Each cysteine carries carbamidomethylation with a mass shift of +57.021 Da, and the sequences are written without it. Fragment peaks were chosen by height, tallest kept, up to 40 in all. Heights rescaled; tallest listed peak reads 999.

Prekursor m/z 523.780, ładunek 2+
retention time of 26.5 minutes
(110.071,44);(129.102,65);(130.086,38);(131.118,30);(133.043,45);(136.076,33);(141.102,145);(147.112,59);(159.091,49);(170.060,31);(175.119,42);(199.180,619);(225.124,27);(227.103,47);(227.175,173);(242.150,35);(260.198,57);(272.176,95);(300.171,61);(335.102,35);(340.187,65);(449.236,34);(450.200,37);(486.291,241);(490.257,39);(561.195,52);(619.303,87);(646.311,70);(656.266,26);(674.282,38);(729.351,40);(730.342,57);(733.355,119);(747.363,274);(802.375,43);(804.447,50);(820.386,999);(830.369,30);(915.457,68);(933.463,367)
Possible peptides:
- ILSSCPEIK [99%]
Formula: C45H79N11O15S
Matched intensity: 68%
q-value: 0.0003
From protein: Pyridoxal phosphate homeostasis protein (Plpbp, Q9Z2Y8)
Protein positions: 82-90
Precursor neutral mass: 1045.545 Da
Order not shown by the fragments: S4-C5, P6-E7
Explained peaks: 147.112: y1, 260.198: y2, 486.291: y4, 733.355: y6, 820.386: y7, 933.463: y8, 227.175: b2, 129.102: y1-H2O, 130.086: y1-NH3, 802.375: y7-H2O, 915.457: y8-H2O, 199.180: a2, 227.103: internal PE, 335.102: internal SSC, 340.187: internal PEI, 133.043: imm C(cam)

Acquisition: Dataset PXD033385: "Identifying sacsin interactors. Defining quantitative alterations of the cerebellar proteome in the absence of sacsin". Species listed for the study: Homo sapiens and Mus musculus. Proteolysis was carried out with trypsin. The peptide ions were fragmented by HCD.